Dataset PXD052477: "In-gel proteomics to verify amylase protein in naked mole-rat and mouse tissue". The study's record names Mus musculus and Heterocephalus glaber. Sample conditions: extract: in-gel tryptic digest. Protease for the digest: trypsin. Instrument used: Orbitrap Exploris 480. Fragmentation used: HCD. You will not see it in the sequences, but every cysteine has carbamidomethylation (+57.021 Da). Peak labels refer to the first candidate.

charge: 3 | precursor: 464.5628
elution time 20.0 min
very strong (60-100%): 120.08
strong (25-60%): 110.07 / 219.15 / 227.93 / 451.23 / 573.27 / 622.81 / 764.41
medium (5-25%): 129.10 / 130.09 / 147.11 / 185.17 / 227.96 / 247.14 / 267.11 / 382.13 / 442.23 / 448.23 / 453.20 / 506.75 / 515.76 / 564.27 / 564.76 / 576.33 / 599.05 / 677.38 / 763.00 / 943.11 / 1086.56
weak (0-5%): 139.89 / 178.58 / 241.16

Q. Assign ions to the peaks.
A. y(3) at 448.23, y(4) at 576.33, y(5) at 677.38, y(6) at 764.41, y(7)²⁺ at 451.23, y(8)²⁺ at 515.76, y(9)²⁺ at 573.27, y(10)²⁺ at 622.81, b(2) at 247.14, y(7)-H2O²⁺ at 442.23, y(8)-H2O²⁺ at 506.75, y(9)-H2O²⁺ at 564.27, y(9)-NH3²⁺ at 564.76, a(2) at 219.15, internal EH at 267.11, internal DEH at 382.13, imm. H at 110.07, imm. F at 120.08

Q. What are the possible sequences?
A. {"FVDEHSTKWSR": "high, 99%"}

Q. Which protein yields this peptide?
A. Protein disulfide-isomerase A4 (PDIA4, G5BET1, Heterocephalus glaber), residues 628 to 638.

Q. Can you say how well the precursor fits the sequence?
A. That is an error of +2.6 ppm, since the calculated m/z is 464.5616.

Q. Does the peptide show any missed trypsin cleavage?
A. No cut occurred after K8, so the count is 1.

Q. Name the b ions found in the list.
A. b2.